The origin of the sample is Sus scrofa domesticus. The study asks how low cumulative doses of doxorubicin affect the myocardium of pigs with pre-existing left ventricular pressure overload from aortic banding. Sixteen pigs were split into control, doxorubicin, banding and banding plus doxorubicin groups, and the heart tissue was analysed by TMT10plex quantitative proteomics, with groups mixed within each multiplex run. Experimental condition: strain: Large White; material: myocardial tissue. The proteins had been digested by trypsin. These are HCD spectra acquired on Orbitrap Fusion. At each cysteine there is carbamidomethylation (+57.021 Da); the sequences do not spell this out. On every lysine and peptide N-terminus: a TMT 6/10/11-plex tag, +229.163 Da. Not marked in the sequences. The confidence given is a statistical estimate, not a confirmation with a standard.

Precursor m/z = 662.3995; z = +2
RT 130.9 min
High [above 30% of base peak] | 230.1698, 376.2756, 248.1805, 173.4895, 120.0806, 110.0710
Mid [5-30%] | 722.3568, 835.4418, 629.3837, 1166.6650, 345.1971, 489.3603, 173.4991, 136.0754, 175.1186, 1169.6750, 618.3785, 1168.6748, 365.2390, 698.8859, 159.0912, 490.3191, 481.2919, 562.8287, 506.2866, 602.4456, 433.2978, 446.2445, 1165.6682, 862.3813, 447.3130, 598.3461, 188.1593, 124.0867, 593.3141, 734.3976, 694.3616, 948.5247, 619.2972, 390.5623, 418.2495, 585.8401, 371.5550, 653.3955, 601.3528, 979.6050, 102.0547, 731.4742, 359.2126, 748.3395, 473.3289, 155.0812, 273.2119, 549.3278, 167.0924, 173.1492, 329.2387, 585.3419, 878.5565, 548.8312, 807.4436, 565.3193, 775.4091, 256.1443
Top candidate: DTFELLK
Confidence: 99%
Other possibilities: none found
Modifications: only the fixed ones
Chemical formula: C56[13C]8H104N10[15N]2O17
Theoretical neutral mass: 1322.7851 Da
Precursor mass error: -0.5 ppm
Share of listed intensity explained: 42%
From protein: Podocalyxin (PODXL, A0A8D0XBD5)
Species: Sus scrofa
Observed mass: 1322.784 Da
Assignments: 102.0547 = imm. E, 120.0806 = imm. F, 230.1698 = intact tag, 345.1971 = b1, 376.2756 = y1, 418.2495 = a2, 446.2445 = b2, 489.3603 = y2, 565.3193 = a3, 593.3141 = b3, 602.4456 = y3, 653.3955 = parent-H2O^2, 694.3616 = a4, 722.3568 = b4, 807.4436 = a5, 835.4418 = b5, 878.5565 = y5, 948.5247 = b6, 979.6050 = y6